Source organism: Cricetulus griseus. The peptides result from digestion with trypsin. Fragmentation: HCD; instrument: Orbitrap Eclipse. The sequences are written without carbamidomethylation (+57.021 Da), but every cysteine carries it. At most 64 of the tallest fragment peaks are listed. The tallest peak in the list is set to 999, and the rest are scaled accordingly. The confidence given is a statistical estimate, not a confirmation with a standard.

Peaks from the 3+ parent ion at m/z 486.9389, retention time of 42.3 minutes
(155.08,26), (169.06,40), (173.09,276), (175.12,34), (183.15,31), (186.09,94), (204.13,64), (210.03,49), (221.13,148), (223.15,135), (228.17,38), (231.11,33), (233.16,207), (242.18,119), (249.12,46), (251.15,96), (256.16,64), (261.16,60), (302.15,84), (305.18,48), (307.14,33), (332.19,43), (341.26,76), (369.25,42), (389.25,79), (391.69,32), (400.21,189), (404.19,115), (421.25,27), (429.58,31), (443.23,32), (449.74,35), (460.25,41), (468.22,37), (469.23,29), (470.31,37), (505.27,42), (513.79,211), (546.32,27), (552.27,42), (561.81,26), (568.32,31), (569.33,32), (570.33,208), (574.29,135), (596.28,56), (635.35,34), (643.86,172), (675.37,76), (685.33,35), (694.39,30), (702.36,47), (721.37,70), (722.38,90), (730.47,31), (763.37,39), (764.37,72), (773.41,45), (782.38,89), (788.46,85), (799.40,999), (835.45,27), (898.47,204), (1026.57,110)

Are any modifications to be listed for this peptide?
Modifications to report: none.

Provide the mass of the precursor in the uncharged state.
Take the m/z, subtract 1.00728, multiply what remains by 3, and you get 1457.795 Da.

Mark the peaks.
y2 204.13, y3 332.19, y4 460.25, y5 574.29, y6 702.36, y7 799.40, y7(2+) 400.21, y8 898.47, y8(2+) 449.74, y9 1026.57, y9(2+) 513.79, y10(2+) 570.33, y11(2+) 643.86, y11(3+) 429.58, y12(2+) 694.39, b2 173.09, y4-NH3 443.23, y6-NH3 685.33, y7-NH3 782.38, y7-NH3(2+) 391.69, y9-NH3(2+) 505.27, y10-NH3(2+) 561.81, y11-NH3(2+) 635.35, b2-H2O 155.08, b3-H2O 302.15, int(QG) 186.09, int(TF-CO) 221.13, int(KV) 228.17, int(TF-H2O) 231.11, int(FI-CO) 233.16, int(IK) 242.18, int(TF) 249.12, int(FI) 261.16, int(IKV) 341.26, int(FIK) 389.25, int(PQNQ) 468.22, int(PQNQQ) 596.28

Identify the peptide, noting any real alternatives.
ATFIKVPQNQQGK - near certain
Another precursor seems to contribute: HIAVFPCK [z=2] - b2 251.15, y2 307.14, y3 404.19, b4 421.25, b5 568.32, y6 721.37